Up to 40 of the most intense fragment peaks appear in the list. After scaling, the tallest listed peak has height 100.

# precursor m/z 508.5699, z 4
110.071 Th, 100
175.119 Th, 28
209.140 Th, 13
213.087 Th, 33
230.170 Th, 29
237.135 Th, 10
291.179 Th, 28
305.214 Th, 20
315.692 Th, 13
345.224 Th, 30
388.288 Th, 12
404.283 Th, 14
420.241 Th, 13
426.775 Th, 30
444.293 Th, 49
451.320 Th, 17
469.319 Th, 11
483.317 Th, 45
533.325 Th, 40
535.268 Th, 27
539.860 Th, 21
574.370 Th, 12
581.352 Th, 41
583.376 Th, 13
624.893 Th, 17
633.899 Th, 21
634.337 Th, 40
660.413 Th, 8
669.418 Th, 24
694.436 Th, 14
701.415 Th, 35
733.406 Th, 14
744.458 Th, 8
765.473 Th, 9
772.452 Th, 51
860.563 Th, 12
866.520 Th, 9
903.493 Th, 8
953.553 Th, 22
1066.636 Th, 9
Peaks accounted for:
* 175.12 = y1
* 345.22 = y3
* 444.29 = y4
* 581.35 = y5
* 291.18 = y5²⁺
* 694.44 = y6
* 765.47 = y7
* 866.52 = y8
* 953.55 = y9
* 1066.64 = y10
* 420.24 = b1
* 426.78 = b2²⁺
* 483.32 = b3²⁺
* 539.86 = b4²⁺
* 583.38 = b5²⁺
* 633.90 = b6²⁺
* 669.42 = b7²⁺
* 574.37 = b5-H2O²⁺
* 624.89 = b6-H2O²⁺
* 660.41 = b7-H2O²⁺
* 209.14 = int. HV-CO
* 237.14 = int. HV
* 110.07 = imm(H)
* 305.21 = whole tag
Proposed peptides:
* (+304.21)-DK(+304.21)LLSTALHVAVR (near certain, 99%)
Modifications: a TMTpro tag on the N-terminus and a TMTpro tag on K2
Elemental formula: C79[13C]14H161N21[15N]4O24
Monoisotopic mass: 2030.2497 Da
Explained intensity: 62%
Cleavages seen: 11 of 12
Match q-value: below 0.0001
Species: Homo sapiens
Measured neutral mass: 2030.250 Da

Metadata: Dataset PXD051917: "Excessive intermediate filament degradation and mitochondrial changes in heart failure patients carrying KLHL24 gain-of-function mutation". Sample organism: Homo sapiens. Protease: trypsin. Setup: Orbitrap Exploris 480, HCD.